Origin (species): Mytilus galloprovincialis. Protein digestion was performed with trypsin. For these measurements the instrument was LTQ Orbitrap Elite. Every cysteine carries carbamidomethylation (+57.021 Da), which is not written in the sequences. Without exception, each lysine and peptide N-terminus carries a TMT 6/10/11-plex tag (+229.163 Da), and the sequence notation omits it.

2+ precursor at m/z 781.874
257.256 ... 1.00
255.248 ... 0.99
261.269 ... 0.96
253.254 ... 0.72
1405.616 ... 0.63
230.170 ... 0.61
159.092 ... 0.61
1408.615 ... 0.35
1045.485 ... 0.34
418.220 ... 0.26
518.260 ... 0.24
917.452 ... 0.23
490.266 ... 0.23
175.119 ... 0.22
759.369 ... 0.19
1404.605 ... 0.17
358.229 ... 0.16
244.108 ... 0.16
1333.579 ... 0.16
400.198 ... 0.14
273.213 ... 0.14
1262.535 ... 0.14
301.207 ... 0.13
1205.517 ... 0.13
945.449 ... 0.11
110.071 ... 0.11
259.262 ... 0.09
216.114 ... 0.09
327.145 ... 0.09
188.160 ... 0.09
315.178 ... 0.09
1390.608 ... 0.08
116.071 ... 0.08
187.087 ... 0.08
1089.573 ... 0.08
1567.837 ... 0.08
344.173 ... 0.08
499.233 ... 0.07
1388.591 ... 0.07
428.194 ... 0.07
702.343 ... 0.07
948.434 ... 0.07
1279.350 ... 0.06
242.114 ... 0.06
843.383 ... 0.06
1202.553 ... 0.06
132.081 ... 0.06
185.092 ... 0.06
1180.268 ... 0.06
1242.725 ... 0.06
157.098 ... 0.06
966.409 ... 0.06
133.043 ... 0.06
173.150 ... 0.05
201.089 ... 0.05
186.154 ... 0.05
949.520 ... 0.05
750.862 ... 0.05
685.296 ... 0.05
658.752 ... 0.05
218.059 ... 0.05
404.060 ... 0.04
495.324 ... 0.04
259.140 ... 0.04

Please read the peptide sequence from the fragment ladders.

With a charge of 2+, the precursor at m/z 781.874 amounts to 1561.733 Da as a neutral molecule.

Starting from water plus a proton (19.018), the y series reads from the C-terminus:
y1 175.119: +156.101 = R
y3 418.220: +243.101 = a gap (could be D + Q, or E + N, or G + W, in either order)
y? 948.434: +530.214 = a gap of unknown composition
y? 1045.485: +97.051 = P
y? 1205.517: +160.032 = C(+57.02)
y? 1262.535: +57.018 = G
Difference between MH+ and the last y ion: 300.21 = A with the terminal +229.16

b ladder, starting at 1.007 for a proton, read from the N-terminus:
b1 301.207: +300.200 = A with the terminal +229.16
b2 358.229: +57.022 = G
b3 518.260: +160.031 = C(+57.02)
b5 702.343: +184.083 = a gap (could be P + S, in either order)
b6 759.369: +57.026 = G
b7 945.449: +186.080 = W
b? 1202.553: +257.104 = a gap (could be A + W, or E + Q, in either order)
Last b -> MH+ - H2O (whole peptide): 342.18 = a gap (could be R + W, in either order)

b 702.343 plus y 948.434 differs from the neutral mass plus two protons by 87.03 = S
b 945.449 plus y 418.220 differs from the neutral mass plus two protons by 200.08 = a gap (could be A + E, in either order)
b 1202.553 plus y 418.220 differs from the neutral mass plus two protons by 57.03 = G
b 1202.553 plus y 175.119 differs from the neutral mass plus two protons by 186.08 = W

What the steps support is AGCPSGW[200.08]GWR; they leave the rest open.

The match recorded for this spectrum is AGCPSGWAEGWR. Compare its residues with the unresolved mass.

Gap 200.08 -> AE (200.080)
The whole peptide comes to 1561.730 Da, against 1561.733 measured.

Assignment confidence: secure, 99%
Annotated peaks: y1+ +R 175.12, y3+ +GW 418.22, y8+ 948.43, y9+ +P 1045.49, y10+ +C 1205.52, y11+ +G 1262.54, b1+ +A 301.21, b2+ +G 358.23, b3+ +C 518.26, b5+ +PS 702.34, b6+ +G 759.37, b7+ +W 945.45, b10+ +AEG 1202.55, y2-NH3+ 344.17, y7-H2O+ 843.38, a1+ 273.21, a3+ 490.27, a7+ 917.45, PSG internal 242.11, PSGW internal 428.19, PSGWA internal 499.23, imm C(cam) 133.04, imm W 159.09, whole tag 230.17